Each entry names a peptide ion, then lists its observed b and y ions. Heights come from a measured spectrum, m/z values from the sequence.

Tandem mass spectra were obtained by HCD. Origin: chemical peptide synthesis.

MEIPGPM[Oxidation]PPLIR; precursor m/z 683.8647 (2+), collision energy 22
261.090 | 13.0 b_2
374.174 | 7.0 b_3
420.244 | 1.0 y_7++
497.281 | 100.0 y_9++
553.823 | 12.0 y_10++
595.393 | 2.0 y_5
839.481 | 2.0 y_7
896.502 | 2.0 y_8
993.555 | 21.0 y_9

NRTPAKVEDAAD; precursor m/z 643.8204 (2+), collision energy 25
205.082 | 4.0 y_2
271.151 | 9.0 b_2
276.119 | 3.0 y_3
372.199 | 12.0 b_3
384.230 | 3.0 b_7++
391.146 | 4.0 y_4
448.751 | 20.0 b_8++
506.265 | 50.0 b_9++
520.189 | 11.0 y_5
540.289 | 17.0 b_5
541.783 | 56.0 b_10++
577.302 | 100.0 b_11++
586.799 | 5.0 y_11++
619.257 | 8.0 y_6
668.384 | 21.0 b_6
747.352 | 4.0 y_7
767.452 | 23.0 b_7
896.495 | 12.0 b_8
915.442 | 6.0 y_9
1011.522 | 5.0 b_9
1016.490 | 4.0 y_10

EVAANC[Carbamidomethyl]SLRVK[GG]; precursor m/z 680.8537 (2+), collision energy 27
229.118 | 35.0 b_2
261.156 | 47.0 y_1
300.155 | 35.0 b_3
360.224 | 34.0 y_2
371.193 | 11.0 b_4
438.740 | 6.0 y_6++
485.235 | 7.0 b_5
495.761 | 23.0 y_7++
501.245 | 3.0 b_9++
516.325 | 39.0 y_3
531.280 | 21.0 y_8++
566.798 | 46.0 y_9++
616.332 | 5.0 y_10++
629.409 | 22.0 y_4
645.266 | 3.0 b_6
716.441 | 61.0 y_5
732.298 | 1.0 b_7
845.382 | 2.0 b_8
876.472 | 68.0 y_6
990.515 | 100.0 y_7
1001.483 | 21.0 b_9
1061.552 | 62.0 y_8
1100.552 | 19.0 b_10
1132.589 | 70.0 y_9

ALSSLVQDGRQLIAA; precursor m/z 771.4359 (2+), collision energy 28
161.092 | 20.0 y_2
185.128 | 50.0 b_2
272.160 | 17.0 b_3
274.176 | 8.0 y_3
359.193 | 27.0 b_4
422.238 | 2.0 y_8++
472.277 | 26.0 b_5
514.280 | 3.0 b_10++
535.801 | 2.0 y_10++
571.345 | 16.0 b_6
578.309 | 78.0 b_11++
634.852 | 76.0 b_12++
671.420 | 3.0 y_6
691.394 | 20.0 b_13++
699.404 | 6.0 b_7
726.912 | 11.0 b_14++
728.441 | 28.0 y_7
814.430 | 4.0 b_8
843.468 | 35.0 y_8
971.527 | 100.0 y_9
1027.553 | 8.0 b_10
1070.595 | 95.0 y_10
1155.612 | 16.0 b_11
1183.679 | 19.0 y_11
1268.696 | 40.0 b_12
1270.711 | 14.0 y_12
1357.743 | 15.0 y_13
1381.780 | 9.0 b_13

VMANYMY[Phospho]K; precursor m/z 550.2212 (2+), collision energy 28
147.113 | 2.0 y_1
231.116 | 27.0 b_2
302.153 | 4.0 b_3
390.142 | 20.0 y_2
416.196 | 1.0 b_4
435.167 | 1.0 y_6++
500.687 | 5.0 y_7++
521.183 | 20.0 y_3
684.246 | 21.0 y_4
798.289 | 25.0 y_5
869.326 | 100.0 y_6
1000.367 | 25.0 y_7

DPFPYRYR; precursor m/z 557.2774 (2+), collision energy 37
175.119 | 7.0 y_1
213.087 | 5.0 b_2
338.182 | 2.0 y_2
377.703 | 29.0 y_5++
451.238 | 13.0 y_6++
499.764 | 100.0 y_7++
657.347 | 2.0 y_4
754.399 | 26.0 y_5
901.468 | 4.0 y_6

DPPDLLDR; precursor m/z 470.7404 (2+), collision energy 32
175.119 | 19.0 y_1
213.087 | 20.0 b_2
290.146 | 3.0 y_2
310.140 | 1.0 b_3
364.701 | 13.0 y_6++
403.230 | 6.0 y_3
413.227 | 18.0 y_7++
516.314 | 26.0 y_4
631.341 | 18.0 y_5
651.335 | 1.0 b_6
728.394 | 100.0 y_6

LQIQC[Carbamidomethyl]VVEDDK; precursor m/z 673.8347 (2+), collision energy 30
147.113 | 5.0 y_1
242.150 | 100.0 b_2
262.140 | 13.0 y_2
355.234 | 12.0 b_3
377.167 | 10.0 y_3
483.293 | 2.0 b_4
496.721 | 3.0 y_8++
506.209 | 22.0 y_4
553.263 | 5.0 y_9++
605.278 | 23.0 y_5
617.293 | 3.0 y_10++
643.323 | 3.0 b_5
704.346 | 14.0 y_6
742.392 | 2.0 b_6
841.460 | 1.0 b_7
864.377 | 50.0 y_7
992.435 | 43.0 y_8
1105.519 | 91.0 y_9
1200.557 | 1.0 b_10
1233.578 | 2.0 y_10

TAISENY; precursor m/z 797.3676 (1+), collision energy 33
173.092 | 100.0 b_2
182.081 | 25.0 y_1
286.176 | 49.0 b_3
296.124 | 84.0 y_2
373.208 | 26.0 b_4
425.167 | 4.0 y_3
502.251 | 11.0 b_5
512.199 | 13.0 y_4
616.294 | 4.0 b_6

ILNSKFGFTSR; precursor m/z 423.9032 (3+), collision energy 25
175.119 | 1.0 y_1
227.175 | 14.0 b_2
363.199 | 5.0 y_3
421.730 | 8.0 y_7++
465.246 | 14.0 y_8++
510.267 | 3.0 y_4
522.267 | 100.0 y_9++
567.289 | 22.0 y_5
578.809 | 73.0 y_10++
714.357 | 33.0 y_6
842.452 | 4.0 y_7
929.484 | 4.0 y_8